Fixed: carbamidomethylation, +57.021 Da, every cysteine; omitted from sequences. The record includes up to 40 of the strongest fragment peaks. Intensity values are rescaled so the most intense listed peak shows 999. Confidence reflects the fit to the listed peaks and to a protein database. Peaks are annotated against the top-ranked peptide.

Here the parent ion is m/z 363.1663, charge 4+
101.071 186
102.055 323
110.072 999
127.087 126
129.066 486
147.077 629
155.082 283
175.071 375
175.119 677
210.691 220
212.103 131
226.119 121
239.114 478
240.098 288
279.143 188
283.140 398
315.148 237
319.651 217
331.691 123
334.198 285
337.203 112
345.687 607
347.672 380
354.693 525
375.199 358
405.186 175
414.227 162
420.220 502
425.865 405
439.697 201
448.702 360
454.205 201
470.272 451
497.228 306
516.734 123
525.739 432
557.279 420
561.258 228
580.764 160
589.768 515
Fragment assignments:
mz,ion
175.12,y1 +R
420.22,y4 +SAS
557.28,y5 +H
279.14,y5²⁺
347.67,y6²⁺ +H
405.19,y7²⁺ +D
448.70,y8²⁺ +S
497.23,y9²⁺ +P
525.74,y10²⁺ +G
561.26,y11²⁺ +A
589.77,y12²⁺ +G
425.87,y13³⁺ +P
319.65,y13⁴⁺
175.07,b2 +SS
439.70,y8-H2O²⁺
516.73,y10-H2O²⁺
580.76,y12-H2O²⁺
147.08,a2
101.07,int(GA-CO)
127.09,int(PG-CO)
129.07,int(GA)
155.08,int(PG)
226.12,int(PGA)
283.14,int(PGAG)
110.07,immonium H
Peptide: SSPGAGPSDHHSASR
Probability correct: 99%
Modifications: none; Share of listed intensity explained: 66%; Bonds covered: 11 of 14

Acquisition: The sample was prepared from Homo sapiens. Recorded for this sample: strain: U2OS; material: cells; method: Q Exactive HF; fraction: F1. Protease for the digest: trypsin. Peptide fragmentation: HCD.